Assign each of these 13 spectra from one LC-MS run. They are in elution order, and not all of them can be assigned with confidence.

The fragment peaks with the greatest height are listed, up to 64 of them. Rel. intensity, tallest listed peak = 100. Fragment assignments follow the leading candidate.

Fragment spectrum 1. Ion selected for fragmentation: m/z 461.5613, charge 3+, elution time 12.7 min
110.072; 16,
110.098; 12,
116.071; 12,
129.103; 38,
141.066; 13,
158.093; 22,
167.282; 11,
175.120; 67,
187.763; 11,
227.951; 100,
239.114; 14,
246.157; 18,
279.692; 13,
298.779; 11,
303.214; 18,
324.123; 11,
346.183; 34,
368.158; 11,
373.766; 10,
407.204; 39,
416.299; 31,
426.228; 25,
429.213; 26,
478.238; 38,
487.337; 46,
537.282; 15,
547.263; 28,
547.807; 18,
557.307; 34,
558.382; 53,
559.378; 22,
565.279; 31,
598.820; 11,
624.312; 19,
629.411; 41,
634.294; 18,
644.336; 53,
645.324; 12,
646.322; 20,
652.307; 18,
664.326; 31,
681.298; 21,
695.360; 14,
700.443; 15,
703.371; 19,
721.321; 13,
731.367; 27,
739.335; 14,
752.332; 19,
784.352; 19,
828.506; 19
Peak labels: 175.120 = y1 +R; 246.157 = y2 +A; 557.307 = y5 +ET(-h2o)V; 644.336 = y6 +S; 731.367 = y7 +S; 407.204 = b3 +RSY; 478.238 = b4 +A; 565.279 = b5 +S; 652.307 = b6 +S; 739.335 = b7 +S; 158.093 = y1-NH3; 547.263 = b5-H2O; 634.294 = b6-H2O; 721.321 = b7-H2O; 537.282 = a5; 624.312 = a6
Putative IDs:
1. RSYASSSSET(-h2o)VAR (confidence 55%)
2. RSYASSSSE(-h2o)TVAR (confidence 20%)
3. RSYASSSS(-h2o)ETVAR (confidence 15%)

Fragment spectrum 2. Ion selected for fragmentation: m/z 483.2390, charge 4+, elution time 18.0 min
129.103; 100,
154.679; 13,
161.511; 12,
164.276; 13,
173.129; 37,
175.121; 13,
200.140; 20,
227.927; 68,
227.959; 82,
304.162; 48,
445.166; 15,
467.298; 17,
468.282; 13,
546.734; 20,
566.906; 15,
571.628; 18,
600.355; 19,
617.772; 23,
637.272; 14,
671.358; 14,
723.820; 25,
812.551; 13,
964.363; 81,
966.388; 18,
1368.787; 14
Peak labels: 175.121 = y1 +R; 304.162 = y2 +E; 964.363 = y7; 546.734 = y8 2+ +K; 617.772 = y10 2+ +AA; 467.298 = b4-H2O; 468.282 = b4-NH3
Putative IDs:
1. KIKDPNAAKPDDW(diox)DER (confidence 35%)

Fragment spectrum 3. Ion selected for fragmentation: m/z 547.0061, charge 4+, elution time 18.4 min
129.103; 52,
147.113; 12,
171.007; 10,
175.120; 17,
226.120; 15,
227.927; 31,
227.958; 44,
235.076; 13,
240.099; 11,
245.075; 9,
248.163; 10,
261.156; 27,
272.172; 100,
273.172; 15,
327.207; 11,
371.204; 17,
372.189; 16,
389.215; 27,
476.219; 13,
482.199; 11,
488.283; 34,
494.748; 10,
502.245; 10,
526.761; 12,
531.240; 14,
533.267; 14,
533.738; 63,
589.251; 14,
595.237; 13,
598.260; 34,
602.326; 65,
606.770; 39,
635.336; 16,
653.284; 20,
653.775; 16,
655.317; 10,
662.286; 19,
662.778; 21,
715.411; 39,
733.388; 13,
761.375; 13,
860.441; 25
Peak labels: 147.113 = y1 +K; 261.156 = y2 +N; 389.215 = y3 +Q; 488.283 = y4 +V; 602.326 = y5 +N; 715.411 = y6 +L; 595.237 = b5; 476.219 = b8 2+ +KEV; 533.738 = b9 2+ +D; 598.260 = b10 2+ +E; 662.286 = b11 2+ +Q; 129.103 = y1-H2O; 371.204 = y3-H2O; 372.189 = y3-NH3; 589.251 = b10-H2O 2+; 653.284 = b11-H2O 2+; 653.775 = b11-NH3 2+; 245.075 = int DE
Putative IDs:
1. GRM(diox)SMKEVDEQM(ox)LNVQNK (confidence 45%)
2. GRMSM(diox)KEVDEQM(ox)LNVQNK (confidence 40%)

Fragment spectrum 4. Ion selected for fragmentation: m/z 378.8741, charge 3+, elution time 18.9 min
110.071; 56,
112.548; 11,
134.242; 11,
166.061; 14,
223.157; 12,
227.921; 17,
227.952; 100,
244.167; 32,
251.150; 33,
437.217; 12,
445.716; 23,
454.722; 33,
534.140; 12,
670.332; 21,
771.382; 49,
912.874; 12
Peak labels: 244.167 = y2 +PK; 670.332 = y5 +AW(diox)H; 771.382 = y6 +T; 454.722 = y7 2+ +H; 445.716 = y7-H2O 2+; 437.217 = b7-H2O 2+; 223.157 = int LH-CO; 251.150 = int LH; 110.071 = immonium H
Putative IDs:
1. ILHTAW(diox)HPK (confidence 85%)

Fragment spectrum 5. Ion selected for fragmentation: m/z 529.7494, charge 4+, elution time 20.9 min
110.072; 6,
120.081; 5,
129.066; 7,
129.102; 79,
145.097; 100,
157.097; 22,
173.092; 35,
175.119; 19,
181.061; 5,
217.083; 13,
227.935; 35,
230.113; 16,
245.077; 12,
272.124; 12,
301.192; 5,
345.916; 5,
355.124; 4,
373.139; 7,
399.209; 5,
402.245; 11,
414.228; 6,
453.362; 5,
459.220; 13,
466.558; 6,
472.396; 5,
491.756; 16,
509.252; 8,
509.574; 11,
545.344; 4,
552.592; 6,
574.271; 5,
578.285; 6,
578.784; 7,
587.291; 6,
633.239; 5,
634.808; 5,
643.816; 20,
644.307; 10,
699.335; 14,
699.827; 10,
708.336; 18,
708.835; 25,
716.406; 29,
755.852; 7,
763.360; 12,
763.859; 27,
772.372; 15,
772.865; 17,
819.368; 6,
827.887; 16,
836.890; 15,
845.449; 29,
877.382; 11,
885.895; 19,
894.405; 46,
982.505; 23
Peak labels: 175.119 = y1 +R; 402.245 = y3 +NI; 716.406 = y6 +GKE; 845.449 = y7 +E; 982.505 = y8 +H; 491.756 = y8 2+; 643.816 = y10 2+ +NW(kyn); 708.336 = y11 2+ +E; 772.372 = y12 2+ +Q; 836.890 = y13 2+ +E; 894.405 = y14 2+ +D; 173.092 = b2 +TA; 230.113 = b3 +G; 578.285 = y9-NH3 2+; 634.808 = y10-H2O 2+; 699.335 = y11-H2O 2+; 699.827 = y11-NH3 2+; 763.360 = y12-H2O 2+; 763.859 = y12-NH3 2+; 827.887 = y13-H2O 2+; 885.895 = y14-NH3 2+; 145.097 = a2; 129.066 = int AG; 129.102 = int GV-CO; 157.097 = int GV; 217.083 = int DE-CO; 245.077 = int DE; 272.124 = int GVD; 110.072 = immonium H; 578.784 = y9-NH3 2+ iso1; 708.835 = y11 2+ iso1
Putative IDs:
1. TAGVDEQENW(kyn)HEGKENIR (confidence 90%)

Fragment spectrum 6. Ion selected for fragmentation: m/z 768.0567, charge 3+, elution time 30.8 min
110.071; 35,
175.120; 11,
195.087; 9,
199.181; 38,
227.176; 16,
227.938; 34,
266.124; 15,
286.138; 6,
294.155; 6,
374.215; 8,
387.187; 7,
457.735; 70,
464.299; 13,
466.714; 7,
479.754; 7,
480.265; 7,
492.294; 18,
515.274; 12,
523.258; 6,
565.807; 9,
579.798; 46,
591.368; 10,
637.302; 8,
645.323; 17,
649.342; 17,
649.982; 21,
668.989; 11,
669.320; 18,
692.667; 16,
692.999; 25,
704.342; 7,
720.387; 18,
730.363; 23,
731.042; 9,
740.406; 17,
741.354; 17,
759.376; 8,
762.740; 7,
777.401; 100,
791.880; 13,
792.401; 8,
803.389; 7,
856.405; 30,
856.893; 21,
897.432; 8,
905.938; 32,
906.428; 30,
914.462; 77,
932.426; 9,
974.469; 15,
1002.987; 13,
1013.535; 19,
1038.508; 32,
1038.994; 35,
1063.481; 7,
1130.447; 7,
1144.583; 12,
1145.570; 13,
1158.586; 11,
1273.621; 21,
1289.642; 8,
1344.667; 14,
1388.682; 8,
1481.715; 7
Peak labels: 175.120 = y1 +R; 374.215 = y3 +AQ; 649.342 = y5 +FQ; 720.387 = y6 +A; 777.401 = y7 +G; 914.462 = y8 +H; 457.735 = y8 2+; 1013.535 = y9 +V; 1144.583 = y10 +M; 1273.621 = y11 +E; 637.302 = y11 2+; 1344.667 = y12 +A; 1481.715 = y13 +H; 741.354 = y13 2+; 856.405 = y15 2+ +ET; 905.938 = y16 2+ +V; 974.469 = y17 2+ +H; 1002.987 = y18 2+ +G; 668.989 = y18 3+; 1038.508 = y19 2+ +A; 692.667 = y19 3+; 730.363 = y20 3+ +L; 227.176 = b2 +IL; 492.294 = b5 +AGH; 591.368 = b6 +V; 479.754 = b9 2+ +ETH; 515.274 = b10 2+ +A; 1158.586 = b11 +E; 579.798 = b11 2+; 1289.642 = b12 +M; 645.323 = b12 2+; 1388.682 = b13 +V; 791.880 = b15 2+ +HG; 897.432 = y8-NH3; 199.181 = a2; 464.299 = a5; 195.087 = int GH; 266.124 = int AGH; 294.155 = int GHV; 110.071 = immonium H; 669.320 = y18 3+ iso1; 692.999 = y19 3+ iso1
Putative IDs:
1. ILAGHVETHAEMVHGAFQAQR (confidence 75%)

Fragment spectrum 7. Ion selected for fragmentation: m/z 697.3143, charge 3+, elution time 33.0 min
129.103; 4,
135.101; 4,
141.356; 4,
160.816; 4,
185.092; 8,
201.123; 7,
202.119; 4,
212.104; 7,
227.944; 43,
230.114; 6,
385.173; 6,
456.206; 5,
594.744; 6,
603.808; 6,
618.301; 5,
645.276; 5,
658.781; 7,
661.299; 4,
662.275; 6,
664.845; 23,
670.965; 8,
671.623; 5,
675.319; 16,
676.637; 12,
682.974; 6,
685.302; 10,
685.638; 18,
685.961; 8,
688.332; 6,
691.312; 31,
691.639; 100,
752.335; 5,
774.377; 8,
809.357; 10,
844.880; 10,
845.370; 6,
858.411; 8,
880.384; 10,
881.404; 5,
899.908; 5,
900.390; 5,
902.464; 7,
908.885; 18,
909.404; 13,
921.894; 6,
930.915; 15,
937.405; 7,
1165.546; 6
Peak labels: 618.301 = y8; 675.319 = y9 +G; 774.377 = y10 +V; 809.357 = y18 2+; 844.880 = y19 2+ +A; 880.384 = y20 2+ +A; 930.915 = y21 2+ +T; 230.114 = b2 +QT; 921.894 = y21-H2O 2+; 212.104 = b2-H2O; 385.173 = b4-NH3; 456.206 = b5-NH3; 202.119 = a2; 691.312 = precursor-H2O 3+; 691.639 = precursor-NH3 3+
Putative IDs:
1. QTTAAAAATFSEQVGGGSGGAGR plus a calcium ion in place of two protons (+37.947 Da), site not determined (confidence 40%)

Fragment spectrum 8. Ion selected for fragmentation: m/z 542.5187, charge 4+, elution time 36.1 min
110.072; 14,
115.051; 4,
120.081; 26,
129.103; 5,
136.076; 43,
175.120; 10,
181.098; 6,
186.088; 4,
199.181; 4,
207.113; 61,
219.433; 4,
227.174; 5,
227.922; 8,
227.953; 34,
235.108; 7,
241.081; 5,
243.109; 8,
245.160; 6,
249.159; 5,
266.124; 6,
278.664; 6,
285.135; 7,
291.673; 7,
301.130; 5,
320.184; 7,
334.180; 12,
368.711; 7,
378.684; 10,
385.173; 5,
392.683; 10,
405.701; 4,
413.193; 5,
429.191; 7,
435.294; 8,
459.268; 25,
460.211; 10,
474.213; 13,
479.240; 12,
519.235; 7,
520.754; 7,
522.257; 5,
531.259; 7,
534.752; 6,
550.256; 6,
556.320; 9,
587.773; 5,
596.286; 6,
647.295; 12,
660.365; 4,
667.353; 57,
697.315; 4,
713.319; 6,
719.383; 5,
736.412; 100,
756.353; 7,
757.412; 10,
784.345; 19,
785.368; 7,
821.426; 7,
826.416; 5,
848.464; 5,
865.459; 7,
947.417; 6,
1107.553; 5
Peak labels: 175.120 = y1 +R; 459.268 = y4 +GNI; 556.320 = y5 +P; 278.664 = y5 2+; 320.184 = y6 2+ +T(-h2o); 736.412 = y7 +P; 368.711 = y7 2+; 865.459 = y8 +E; 1107.553 = y11 +GGQ; 235.108 = b2 +SF; 519.235 = b4 +FH; 647.295 = b5 +Q; 784.345 = b6 +H; 392.683 = b6 2+; 947.417 = b7 +Y; 474.213 = b7 2+; 587.773 = b10 2+ +LGG; 719.383 = y7-NH3; 550.256 = b9-H2O 2+; 207.113 = a2; 756.353 = a6; 115.051 = int GG; 181.098 = int PT(-h2o); 186.088 = int GQ; 243.109 = int GGQ; 266.124 = int HQ; 285.135 = int FH; 301.130 = int HY; 413.193 = int FHQ; 429.191 = int QHY; 110.072 = immonium H; 120.081 = immonium F; 136.076 = immonium Y
Putative IDs:
1. SFFHQHYLGGQEPT(-h2o)PGNIR (confidence 90%)

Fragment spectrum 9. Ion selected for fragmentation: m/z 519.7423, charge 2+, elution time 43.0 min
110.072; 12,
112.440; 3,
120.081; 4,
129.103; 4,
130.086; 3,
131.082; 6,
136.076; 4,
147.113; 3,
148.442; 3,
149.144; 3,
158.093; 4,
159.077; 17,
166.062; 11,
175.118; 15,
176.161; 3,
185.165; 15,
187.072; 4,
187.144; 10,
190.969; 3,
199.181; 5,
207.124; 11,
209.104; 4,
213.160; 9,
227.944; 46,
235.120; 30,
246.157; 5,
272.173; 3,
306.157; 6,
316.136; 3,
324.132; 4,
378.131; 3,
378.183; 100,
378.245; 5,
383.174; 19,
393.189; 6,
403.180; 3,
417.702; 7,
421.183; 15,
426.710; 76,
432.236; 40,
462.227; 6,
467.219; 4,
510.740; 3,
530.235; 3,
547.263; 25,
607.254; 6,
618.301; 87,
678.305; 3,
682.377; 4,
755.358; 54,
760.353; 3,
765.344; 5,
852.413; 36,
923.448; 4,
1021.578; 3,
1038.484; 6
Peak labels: 175.118 = y1 +R; 246.157 = y2 +A; 432.236 = y3 +W; 547.263 = y4 +D; 618.301 = y5 +A; 755.358 = y6 +H; 378.183 = y6 2+; 852.413 = y7 +P; 426.710 = y7 2+; 923.448 = y8 +A; 462.227 = y8 2+; 187.072 = b2 +DA; 421.183 = b4 +PH; 607.254 = b6 +AD; 158.093 = y1-NH3; 530.235 = y4-NH3; 417.702 = y7-H2O 2+; 159.077 = a2; 393.189 = a4; 510.740 = precursor-H2O 2+; 1038.484 = precursor; 207.124 = int PH-CO; 209.104 = int HA; 235.120 = int PH; 306.157 = int APH; 324.132 = int HAD; 678.305 = int PHADWA; 110.072 = immonium H
Putative IDs:
1. DAPHADWAR (confidence 99%)

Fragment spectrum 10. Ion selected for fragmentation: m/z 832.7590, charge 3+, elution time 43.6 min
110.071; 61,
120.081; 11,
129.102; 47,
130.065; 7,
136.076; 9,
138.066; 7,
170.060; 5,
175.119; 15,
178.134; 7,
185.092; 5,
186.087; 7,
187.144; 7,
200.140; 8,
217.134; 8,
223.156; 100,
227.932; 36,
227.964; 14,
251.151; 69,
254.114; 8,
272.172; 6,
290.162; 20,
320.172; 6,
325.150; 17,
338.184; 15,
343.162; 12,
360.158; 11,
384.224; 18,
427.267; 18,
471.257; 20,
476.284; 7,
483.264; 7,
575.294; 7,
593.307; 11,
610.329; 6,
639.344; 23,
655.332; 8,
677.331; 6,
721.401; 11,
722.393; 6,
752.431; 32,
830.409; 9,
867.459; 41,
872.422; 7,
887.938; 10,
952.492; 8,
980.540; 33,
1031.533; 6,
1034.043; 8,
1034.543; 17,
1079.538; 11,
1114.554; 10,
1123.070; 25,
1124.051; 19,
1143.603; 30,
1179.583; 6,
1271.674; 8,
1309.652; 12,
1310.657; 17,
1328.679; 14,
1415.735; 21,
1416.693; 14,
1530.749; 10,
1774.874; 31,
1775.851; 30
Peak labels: 175.119 = y1 +R; 476.284 = y4 +SIT; 639.344 = y5 +Y; 320.172 = y5 2+; 752.431 = y6 +I; 867.459 = y7 +D; 980.540 = y8 +L; 1143.603 = y9 +Y; 1271.674 = y10 +Q; 1328.679 = y11 +G; 1415.735 = y12 +S; 1530.749 = y13 +D; 1774.874 = y15 +PF; 887.938 = y15 2+; 1079.538 = y19 2+; 1123.070 = y20 2+ +S; 251.151 = b2 +HI; 338.184 = b3 +S; 593.307 = b6 +PSA; 721.401 = b7 +K; 483.264 = b9 2+ +PF; 872.422 = b16 2+; 1310.657 = y11-H2O; 830.409 = y14-H2O 2+; 1114.554 = y20-NH3 2+; 575.294 = b6-H2O; 223.156 = a2; 185.092 = int SP; 186.087 = int GQ; 200.140 = int AK; 343.162 = int SPSA; 360.158 = int PFD; 384.224 = int PSAK; 110.071 = immonium H; 120.081 = immonium F; 136.076 = immonium Y
Putative IDs:
1. HISPSAKPFDSGQYLDIYSITR selected as M+1 (confidence 99%)

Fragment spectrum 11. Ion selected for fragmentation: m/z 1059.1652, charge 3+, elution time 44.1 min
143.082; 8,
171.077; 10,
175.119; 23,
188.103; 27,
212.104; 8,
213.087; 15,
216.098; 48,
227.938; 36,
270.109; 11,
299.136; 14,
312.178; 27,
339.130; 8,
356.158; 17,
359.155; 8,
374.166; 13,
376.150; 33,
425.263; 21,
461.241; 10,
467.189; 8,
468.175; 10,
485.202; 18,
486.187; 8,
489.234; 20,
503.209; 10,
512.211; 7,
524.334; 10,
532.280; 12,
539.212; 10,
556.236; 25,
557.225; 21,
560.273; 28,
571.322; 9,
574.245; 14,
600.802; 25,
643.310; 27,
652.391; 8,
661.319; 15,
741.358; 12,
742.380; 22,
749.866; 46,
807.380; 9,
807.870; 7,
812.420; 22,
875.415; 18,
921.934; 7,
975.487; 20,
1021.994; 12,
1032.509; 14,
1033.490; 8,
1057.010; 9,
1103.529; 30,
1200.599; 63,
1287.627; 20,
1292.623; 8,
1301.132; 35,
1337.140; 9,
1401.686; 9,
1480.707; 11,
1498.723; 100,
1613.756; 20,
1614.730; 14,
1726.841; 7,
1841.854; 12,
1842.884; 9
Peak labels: 175.119 = y1 +R; 312.178 = y2 +H; 425.263 = y3 +I; 524.334 = y4 +V; 652.391 = y5 +Q; 812.420 = y6 +C(cam); 975.487 = y7 +Y; 1200.599 = y9 +PQ; 600.802 = y9 2+; 1287.627 = y10 +S; 1401.686 = y11 +N; 1498.723 = y12 +P; 749.866 = y12 2+; 1613.756 = y13 +D; 807.380 = y13 2+; 1726.841 = y14 +I; 1841.854 = y15 +D; 1057.010 = y18 2+ +ATV; 1301.132 = y22 2+; 216.098 = b2 +NT; 374.166 = b4 +GT; 503.209 = b5 +E; 574.245 = b6 +A; 1480.707 = y12-H2O; 741.358 = y12-NH3 2+; 1292.623 = y22-NH3 2+; 356.158 = b4-H2O; 485.202 = b5-H2O; 486.187 = b5-NH3; 556.236 = b6-H2O; 557.225 = b6-NH3; 188.103 = a2; 212.104 = int PN; 213.087 = int PD; 299.136 = int PNS; 359.155 = int GTEA; 376.150 = int PDY; 489.234 = int PDYL; 560.273 = int PDYLA; 661.319 = int PDYLAT
Putative IDs:
1. NTGTEAPDYLATVDIDPNSPQYC(cam)QVIHR selected as M+1 (confidence 99%)

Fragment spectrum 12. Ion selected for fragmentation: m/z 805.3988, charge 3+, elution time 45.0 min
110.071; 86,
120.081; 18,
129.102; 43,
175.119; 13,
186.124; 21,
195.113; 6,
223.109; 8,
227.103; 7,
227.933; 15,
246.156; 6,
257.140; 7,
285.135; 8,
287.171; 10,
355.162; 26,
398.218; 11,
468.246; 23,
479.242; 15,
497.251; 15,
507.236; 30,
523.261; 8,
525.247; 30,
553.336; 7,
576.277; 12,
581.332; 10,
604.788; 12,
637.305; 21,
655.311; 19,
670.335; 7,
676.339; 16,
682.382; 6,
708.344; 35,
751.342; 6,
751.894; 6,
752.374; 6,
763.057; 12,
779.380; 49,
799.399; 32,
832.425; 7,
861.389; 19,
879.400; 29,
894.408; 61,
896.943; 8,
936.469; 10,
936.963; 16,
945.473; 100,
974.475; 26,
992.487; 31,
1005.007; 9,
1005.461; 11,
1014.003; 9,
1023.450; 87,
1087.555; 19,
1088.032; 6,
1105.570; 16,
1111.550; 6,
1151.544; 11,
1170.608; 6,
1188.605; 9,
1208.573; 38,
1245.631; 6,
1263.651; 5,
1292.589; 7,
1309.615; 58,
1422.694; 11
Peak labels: none made
Putative IDs: no confident match

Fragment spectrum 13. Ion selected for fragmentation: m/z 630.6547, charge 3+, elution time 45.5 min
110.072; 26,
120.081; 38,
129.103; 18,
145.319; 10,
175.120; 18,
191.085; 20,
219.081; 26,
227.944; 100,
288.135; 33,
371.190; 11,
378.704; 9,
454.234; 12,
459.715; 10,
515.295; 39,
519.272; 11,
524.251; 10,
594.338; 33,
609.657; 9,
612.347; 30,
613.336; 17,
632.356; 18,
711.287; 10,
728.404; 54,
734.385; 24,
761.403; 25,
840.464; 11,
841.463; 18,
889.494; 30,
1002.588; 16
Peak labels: 175.120 = y1 +R; 519.272 = y4 +AVC(pam); 632.356 = y5 +I; 761.403 = y6 +E; 889.494 = y7 +K; 1002.588 = y8 +I; 728.404 = y12 2+; 219.081 = b2 +M(ox)A; 191.085 = a2; 454.234 = int PENI
Putative IDs:
1. M(ox)ATDPENIIKEIAVC(pam)R (confidence 70%)

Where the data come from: Organisms in this study: Mus musculus and Heterocephalus glaber. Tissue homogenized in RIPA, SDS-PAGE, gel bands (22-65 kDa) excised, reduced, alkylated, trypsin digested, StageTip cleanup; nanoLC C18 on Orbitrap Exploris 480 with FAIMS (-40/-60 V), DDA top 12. The sample: extract: in-gel tryptic digest. Cleaved with trypsin. The measurements used Orbitrap Exploris 480 as the mass spectrometer and HCD for fragmentation.